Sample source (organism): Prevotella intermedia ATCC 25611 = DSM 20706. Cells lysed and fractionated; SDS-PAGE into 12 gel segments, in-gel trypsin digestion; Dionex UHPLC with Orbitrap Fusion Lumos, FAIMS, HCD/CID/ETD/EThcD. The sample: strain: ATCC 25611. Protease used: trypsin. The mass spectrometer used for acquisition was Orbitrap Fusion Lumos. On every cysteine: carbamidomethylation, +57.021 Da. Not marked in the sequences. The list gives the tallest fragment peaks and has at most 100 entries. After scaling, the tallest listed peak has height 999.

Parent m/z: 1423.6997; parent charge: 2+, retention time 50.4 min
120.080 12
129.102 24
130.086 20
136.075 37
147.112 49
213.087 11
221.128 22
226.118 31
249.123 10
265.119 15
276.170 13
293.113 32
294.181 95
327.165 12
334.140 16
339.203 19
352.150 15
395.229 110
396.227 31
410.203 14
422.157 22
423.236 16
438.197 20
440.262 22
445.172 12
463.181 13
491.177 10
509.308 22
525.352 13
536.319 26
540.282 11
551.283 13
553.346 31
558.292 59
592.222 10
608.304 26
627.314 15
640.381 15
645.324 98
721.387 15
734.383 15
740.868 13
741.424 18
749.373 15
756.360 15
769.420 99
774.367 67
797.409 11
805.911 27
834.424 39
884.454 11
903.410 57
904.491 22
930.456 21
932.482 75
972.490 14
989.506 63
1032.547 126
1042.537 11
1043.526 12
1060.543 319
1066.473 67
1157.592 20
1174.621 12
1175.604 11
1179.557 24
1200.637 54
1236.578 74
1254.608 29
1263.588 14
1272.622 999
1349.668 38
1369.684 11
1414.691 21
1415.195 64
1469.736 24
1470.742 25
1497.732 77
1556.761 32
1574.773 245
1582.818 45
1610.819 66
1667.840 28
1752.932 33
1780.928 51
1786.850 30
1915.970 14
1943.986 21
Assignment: [+26.0157]-RGSLLSEYGAPDPQLGLYEESYTFK, low
Fragment annotation: 147.112 -> y1 | 294.181 -> y2 | 395.229 -> y3 | 558.292 -> y4 | 645.324 -> y5 | 774.367 -> y6 | 903.410 -> y7 | 1066.473 -> y8 | 1179.557 -> y9 | 1236.578 -> y10 | 1349.668 -> y11 | 1574.773 -> y13 | 1786.850 -> y15 | 440.262 -> b4 | 553.346 -> b5 | 640.381 -> b6 | 769.420 -> b7 | 932.482 -> b8 | 989.506 -> b9 | 1060.543 -> b10 | 1157.592 -> b11 | 1272.622 -> b12 | 1369.684 -> b13 | 1497.732 -> b14 | 749.373 -> b14++ | 1610.819 -> b15 | 805.911 -> b15++ | 1667.840 -> b16 | 834.424 -> b16++ | 1780.928 -> b17 | 1943.986 -> b18 | 972.490 -> b18++ | 129.102 -> y1-H2O | 130.086 -> y1-NH3 | 276.170 -> y2-H2O | 540.282 -> y4-H2O | 627.314 -> y5-H2O | 756.360 -> y6-H2O | 1556.761 -> y13-H2O | 423.236 -> b4-NH3 | 536.319 -> b5-NH3 | 1042.537 -> b10-H2O | 1254.608 -> b12-H2O | 525.352 -> a5 | 741.424 -> a7 | 904.491 -> a8 | 1032.547 -> a10 | 1469.736 -> a14 | 1582.818 -> a15 | 1752.932 -> a17 | 1414.691 -> prec-H2O++ | 1415.195 -> prec-NH3++ | 213.087 -> PD internal | 221.128 -> TF-CO internal | 226.118 -> PQ internal | 249.123 -> TF internal | 265.119 -> YT internal | 293.113 -> EY internal | 334.140 -> SYT-H2O internal | 339.203 -> PQL internal | 352.150 -> SYT internal | 396.227 -> PQLG internal | 422.157 -> YEE internal | 438.197 -> PDPQ internal | 509.308 -> PQLGL internal | 551.283 -> PDPQL internal | 608.304 -> PDPQLG internal | 120.080 -> imm(F) | 136.075 -> imm(Y) | 1470.742 -> a14 M+1